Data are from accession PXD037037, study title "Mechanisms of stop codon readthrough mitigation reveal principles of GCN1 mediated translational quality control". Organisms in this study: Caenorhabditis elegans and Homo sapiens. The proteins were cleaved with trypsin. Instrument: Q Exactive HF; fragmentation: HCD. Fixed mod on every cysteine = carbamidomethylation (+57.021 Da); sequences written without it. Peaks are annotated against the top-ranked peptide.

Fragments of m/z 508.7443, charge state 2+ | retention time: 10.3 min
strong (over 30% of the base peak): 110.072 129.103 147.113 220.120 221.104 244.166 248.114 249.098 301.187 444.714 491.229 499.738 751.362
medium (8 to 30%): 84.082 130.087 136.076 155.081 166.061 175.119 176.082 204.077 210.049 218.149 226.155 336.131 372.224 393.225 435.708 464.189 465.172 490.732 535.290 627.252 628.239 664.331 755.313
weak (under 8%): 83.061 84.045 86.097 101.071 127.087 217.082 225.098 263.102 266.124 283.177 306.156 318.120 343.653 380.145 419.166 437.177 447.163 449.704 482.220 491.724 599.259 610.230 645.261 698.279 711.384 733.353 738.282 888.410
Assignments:
  147.113 y1 +K
  244.166 y2 +P
  301.187 y3 +G
  372.224 y4 +A
  535.290 y5 +Y
  664.331 y6 +E
  751.362 y7 +S
  444.714 y8++ +H
  266.124 b2 +QH
  645.261 b5 +SEY
  129.103 y1-H2O
  130.087 y1-NH3
  226.155 y2-H2O
  283.177 y3-H2O
  733.353 y7-H2O
  435.708 y8-H2O++
  248.114 b2-H2O
  249.098 b2-NH3
  336.131 b3-NH3
  464.189 b4-H2O
  465.172 b4-NH3
  627.252 b5-H2O
  628.239 b5-NH3
  755.313 b7-H2O
  101.071 a1
  499.738 p-H2O++
  127.087 GP-CO internal
  155.081 GP internal
  217.082 SE internal
  225.098 HS internal
  380.145 SEY internal
  84.045 Imm-E-H2O
  84.082 Imm-K-NH3
  110.072 Imm-H
  136.076 Imm-Y
Peptide call: QHSEYAGPK
Certainty: firm, 99%
Mods: none | Monoisotopic mass: 1015.4723 Da | Precursor mass error: +1.7 ppm | Explained intensity: 71% | Cleavages seen: 8 of 8 | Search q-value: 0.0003 | Species: Caenorhabditis elegans | Precursor neutral mass: 1015.474 Da